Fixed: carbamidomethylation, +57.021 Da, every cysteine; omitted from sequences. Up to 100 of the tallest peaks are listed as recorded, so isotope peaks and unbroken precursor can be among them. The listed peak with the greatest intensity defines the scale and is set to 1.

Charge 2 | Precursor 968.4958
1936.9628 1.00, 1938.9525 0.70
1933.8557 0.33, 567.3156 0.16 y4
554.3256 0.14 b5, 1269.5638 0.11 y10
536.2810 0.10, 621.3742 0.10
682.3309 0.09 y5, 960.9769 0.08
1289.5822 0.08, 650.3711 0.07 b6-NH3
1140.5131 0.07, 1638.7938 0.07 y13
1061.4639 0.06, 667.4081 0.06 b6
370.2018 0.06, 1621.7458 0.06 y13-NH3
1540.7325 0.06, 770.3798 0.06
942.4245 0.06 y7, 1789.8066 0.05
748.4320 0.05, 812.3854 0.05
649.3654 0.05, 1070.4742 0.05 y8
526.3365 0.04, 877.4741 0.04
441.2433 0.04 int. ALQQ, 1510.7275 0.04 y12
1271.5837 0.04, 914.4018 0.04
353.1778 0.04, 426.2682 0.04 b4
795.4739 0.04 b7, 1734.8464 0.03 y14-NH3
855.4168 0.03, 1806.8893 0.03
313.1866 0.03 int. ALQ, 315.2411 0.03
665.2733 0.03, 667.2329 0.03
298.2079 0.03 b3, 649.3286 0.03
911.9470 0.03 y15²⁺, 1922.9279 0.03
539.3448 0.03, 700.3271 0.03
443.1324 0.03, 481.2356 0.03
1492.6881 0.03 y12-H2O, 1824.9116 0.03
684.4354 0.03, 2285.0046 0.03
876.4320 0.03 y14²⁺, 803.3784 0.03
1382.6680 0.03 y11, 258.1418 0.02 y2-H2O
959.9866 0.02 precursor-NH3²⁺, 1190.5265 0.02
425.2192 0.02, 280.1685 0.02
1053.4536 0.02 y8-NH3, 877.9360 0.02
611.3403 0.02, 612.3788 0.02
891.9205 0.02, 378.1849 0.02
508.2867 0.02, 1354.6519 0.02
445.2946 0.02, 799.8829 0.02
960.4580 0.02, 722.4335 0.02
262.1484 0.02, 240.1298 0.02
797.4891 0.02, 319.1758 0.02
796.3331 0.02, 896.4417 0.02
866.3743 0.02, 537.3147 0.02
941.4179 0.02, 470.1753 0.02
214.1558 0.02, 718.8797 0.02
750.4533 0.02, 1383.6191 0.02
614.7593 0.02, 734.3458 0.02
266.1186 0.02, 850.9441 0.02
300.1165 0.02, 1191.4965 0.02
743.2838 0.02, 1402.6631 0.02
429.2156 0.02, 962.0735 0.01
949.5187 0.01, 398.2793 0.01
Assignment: LALQQLQAQMEDYKEK (very high)
Chemical formula: C84H138N22O28S | Monoisotopic mass: 1934.9772 Da | Error: -0.1 ppm | Explained intensity: 23% | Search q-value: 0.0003 | Observed mass: 1934.977 Da

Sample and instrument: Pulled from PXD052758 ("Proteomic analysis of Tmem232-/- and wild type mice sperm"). Sampled organism(s): Mus musculus. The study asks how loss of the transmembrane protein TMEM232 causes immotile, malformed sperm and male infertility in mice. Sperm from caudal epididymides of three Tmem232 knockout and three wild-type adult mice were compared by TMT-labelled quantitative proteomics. Recorded for this sample: material: sperm from caudal epididymis; time: 8 weeks old; multiplexed genotypes: Tmem232 knockout and wild type. Proteins were subjected to digestion with trypsin. Instrument of acquisition: timsTOF Pro. Processing: isotope clusters collapsed and converted to charge 1; other peaks left as measured.